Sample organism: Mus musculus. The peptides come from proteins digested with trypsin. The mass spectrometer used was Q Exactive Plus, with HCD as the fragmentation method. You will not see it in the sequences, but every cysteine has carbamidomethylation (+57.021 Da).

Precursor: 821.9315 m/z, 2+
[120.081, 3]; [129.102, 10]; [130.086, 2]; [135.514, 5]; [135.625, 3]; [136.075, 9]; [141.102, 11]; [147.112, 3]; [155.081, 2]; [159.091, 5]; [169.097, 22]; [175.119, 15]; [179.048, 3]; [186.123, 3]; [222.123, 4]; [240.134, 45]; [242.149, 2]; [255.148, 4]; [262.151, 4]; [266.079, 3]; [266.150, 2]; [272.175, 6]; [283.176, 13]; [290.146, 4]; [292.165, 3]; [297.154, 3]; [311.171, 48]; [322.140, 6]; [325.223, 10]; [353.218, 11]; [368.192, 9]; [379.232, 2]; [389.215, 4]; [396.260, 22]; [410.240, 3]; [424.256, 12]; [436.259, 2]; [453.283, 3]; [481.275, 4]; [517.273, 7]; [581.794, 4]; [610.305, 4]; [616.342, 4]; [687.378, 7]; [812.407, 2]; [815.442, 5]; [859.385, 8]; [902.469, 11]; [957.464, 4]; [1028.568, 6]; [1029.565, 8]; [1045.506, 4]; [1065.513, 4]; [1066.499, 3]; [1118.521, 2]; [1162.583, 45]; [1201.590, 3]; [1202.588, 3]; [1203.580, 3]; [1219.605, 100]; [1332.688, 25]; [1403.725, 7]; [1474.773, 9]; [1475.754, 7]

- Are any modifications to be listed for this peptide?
  Negative.

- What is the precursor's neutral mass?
  Multiplying (m/z − 1.00728) by 2 gives a neutral mass of 1641.848 Da.

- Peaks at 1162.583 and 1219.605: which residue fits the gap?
  Gap: 57.022 | Match: glycine (G) | Residue mass: 57.021

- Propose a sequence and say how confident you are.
  #1 APAAIGPYSQAVQVDR - 0.99

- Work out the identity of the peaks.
  y1 (175.119); y2 (290.146); y3 (389.215); y4 (517.273); y5 (616.342); y6 (687.378); y7 (815.442); y8 (902.469); y10 (1162.583); y10²⁺ (581.794); y11 (1219.605); y11²⁺ (610.305); y12 (1332.688); y13 (1403.725); y14 (1474.773); b2 (169.097); b3 (240.134); b4 (311.171); b5 (424.256); b6 (481.275); y11-H2O (1201.590); y11-NH3 (1202.588); b3-H2O (222.123); a2 (141.102); a4 (283.176); a5 (396.260); a6 (453.283); internal GP (155.081); internal AIG (242.149); internal PAAI (353.218); internal PAAIG (410.240); Y immonium (136.075)

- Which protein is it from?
  2-iminobutanoate/2-iminopropanoate deaminase (Rida, P52760), residues 14 to 29.